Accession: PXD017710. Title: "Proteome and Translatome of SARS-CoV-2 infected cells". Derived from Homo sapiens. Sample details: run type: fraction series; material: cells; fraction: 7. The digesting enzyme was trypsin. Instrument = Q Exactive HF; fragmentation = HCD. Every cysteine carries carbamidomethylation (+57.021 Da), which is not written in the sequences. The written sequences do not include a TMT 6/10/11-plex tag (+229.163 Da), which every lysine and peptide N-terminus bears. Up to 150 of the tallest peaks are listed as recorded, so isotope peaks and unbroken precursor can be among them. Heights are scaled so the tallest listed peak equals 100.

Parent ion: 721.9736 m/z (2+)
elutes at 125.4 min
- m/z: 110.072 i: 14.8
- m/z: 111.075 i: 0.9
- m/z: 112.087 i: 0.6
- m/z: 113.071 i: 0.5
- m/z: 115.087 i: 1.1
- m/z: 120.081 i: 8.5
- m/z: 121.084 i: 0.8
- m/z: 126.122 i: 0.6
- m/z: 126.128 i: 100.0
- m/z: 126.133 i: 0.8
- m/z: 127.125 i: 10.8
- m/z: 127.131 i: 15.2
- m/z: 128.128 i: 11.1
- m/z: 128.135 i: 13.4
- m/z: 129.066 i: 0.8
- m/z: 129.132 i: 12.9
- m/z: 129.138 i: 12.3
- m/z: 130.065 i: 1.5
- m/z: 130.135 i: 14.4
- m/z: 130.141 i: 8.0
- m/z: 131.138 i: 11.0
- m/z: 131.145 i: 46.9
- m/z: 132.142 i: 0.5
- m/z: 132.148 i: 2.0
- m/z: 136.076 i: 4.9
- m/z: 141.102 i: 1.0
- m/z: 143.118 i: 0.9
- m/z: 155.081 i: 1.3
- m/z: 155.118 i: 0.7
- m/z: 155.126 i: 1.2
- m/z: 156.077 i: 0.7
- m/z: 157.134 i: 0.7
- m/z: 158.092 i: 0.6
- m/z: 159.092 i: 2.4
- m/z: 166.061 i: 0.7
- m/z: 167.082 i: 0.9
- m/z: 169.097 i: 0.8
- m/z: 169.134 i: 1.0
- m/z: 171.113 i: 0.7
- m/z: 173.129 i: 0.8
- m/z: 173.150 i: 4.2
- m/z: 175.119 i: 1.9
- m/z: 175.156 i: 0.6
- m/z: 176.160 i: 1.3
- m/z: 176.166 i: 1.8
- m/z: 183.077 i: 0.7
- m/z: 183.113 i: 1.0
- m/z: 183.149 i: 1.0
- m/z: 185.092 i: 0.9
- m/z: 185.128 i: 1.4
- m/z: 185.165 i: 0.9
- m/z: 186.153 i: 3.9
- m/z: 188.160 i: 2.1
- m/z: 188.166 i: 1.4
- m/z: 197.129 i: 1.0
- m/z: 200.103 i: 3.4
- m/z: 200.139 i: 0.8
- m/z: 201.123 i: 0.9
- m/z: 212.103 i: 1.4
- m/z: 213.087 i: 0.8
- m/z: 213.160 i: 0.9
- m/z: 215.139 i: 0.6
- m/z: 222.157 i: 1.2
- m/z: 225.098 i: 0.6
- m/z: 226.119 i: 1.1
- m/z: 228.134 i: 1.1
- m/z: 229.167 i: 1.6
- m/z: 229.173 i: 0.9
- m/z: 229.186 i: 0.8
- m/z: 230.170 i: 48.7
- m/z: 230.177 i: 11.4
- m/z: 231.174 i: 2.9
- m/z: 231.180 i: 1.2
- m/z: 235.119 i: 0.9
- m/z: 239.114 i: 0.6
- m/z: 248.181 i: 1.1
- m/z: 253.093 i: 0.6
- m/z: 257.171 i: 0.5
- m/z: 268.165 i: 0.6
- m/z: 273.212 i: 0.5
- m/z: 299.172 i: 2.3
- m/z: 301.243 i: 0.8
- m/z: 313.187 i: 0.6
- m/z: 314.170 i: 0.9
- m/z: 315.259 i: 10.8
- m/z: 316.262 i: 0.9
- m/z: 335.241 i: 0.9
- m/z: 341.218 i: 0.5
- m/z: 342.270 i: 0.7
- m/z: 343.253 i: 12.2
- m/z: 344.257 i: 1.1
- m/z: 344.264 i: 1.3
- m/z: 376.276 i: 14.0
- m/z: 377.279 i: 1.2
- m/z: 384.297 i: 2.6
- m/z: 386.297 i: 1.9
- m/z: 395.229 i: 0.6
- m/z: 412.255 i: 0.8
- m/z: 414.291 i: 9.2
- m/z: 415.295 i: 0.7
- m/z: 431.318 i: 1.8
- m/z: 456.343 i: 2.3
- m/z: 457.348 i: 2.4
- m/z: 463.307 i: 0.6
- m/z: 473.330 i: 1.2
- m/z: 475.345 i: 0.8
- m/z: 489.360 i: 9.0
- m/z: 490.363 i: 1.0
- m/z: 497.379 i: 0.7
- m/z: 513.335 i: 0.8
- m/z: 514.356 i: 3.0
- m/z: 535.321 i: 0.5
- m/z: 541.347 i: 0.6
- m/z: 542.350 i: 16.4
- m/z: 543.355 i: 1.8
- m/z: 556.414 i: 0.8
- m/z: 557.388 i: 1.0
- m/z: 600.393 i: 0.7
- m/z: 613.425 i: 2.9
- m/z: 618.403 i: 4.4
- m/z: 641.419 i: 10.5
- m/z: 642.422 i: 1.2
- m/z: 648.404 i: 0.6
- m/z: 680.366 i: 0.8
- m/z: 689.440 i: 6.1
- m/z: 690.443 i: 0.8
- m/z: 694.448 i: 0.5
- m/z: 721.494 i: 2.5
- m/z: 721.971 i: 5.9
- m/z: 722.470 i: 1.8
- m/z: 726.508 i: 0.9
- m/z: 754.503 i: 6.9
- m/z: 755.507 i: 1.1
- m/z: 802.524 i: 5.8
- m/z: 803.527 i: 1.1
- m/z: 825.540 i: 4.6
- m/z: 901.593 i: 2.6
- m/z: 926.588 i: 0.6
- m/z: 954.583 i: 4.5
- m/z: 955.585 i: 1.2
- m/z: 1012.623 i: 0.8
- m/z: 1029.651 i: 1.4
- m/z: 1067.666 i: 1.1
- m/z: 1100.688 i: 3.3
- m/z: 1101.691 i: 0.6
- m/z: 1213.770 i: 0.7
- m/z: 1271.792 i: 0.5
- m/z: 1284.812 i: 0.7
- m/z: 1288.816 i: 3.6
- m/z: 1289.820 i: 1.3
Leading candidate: LAARLAELK
Certainty: low
Competing matches: LAARLEALK (very low)
Measured neutral mass: 1441.933 Da
Peak labels, assuming the first: 112.087 is imm(R-NH3) | 126.122 is reporter | 126.128 is reporter | 126.133 is reporter | 127.125 is reporter | 127.131 is reporter | 128.128 is reporter | 128.135 is reporter | 129.132 is reporter | 129.138 is reporter | 130.135 is reporter | 130.141 is reporter | 131.138 is reporter | 131.145 is reporter | 132.142 is reporter iso1 | 132.148 is reporter iso1 | 230.170 is intact tag | 231.174 is intact tag iso1 | 314.170 is internal LAE | 315.259 is a(1) | 316.262 is a(1) iso1 | 343.253 is b(1) | 344.257 is b(1) iso1 | 376.276 is y(1) | 377.279 is y(1) iso1 | 386.297 is a(2) | 414.291 is b(2) | 415.295 is b(2) iso1 | 489.360 is y(2) | 490.363 is y(2) iso1 | 542.350 is y(8)-NH3^2 | 600.393 is y(3)-H2O | 618.403 is y(3) | 641.419 is b(4) | 642.422 is b(4) iso1 | 689.440 is y(4) | 690.443 is y(4) iso1 | 721.971 is p^2 | 722.470 is p^2 iso1 | 754.503 is b(5) | 755.507 is b(5) iso1 | 802.524 is y(5) | 803.527 is y(5) iso1 | 825.540 is b(6) | 926.588 is a(7) | 954.583 is b(7) | 955.585 is b(7) iso1 | 1012.623 is y(7)-NH3 | 1029.651 is y(7) | 1067.666 is b(8) | 1100.688 is y(8) | 1101.691 is y(8) iso1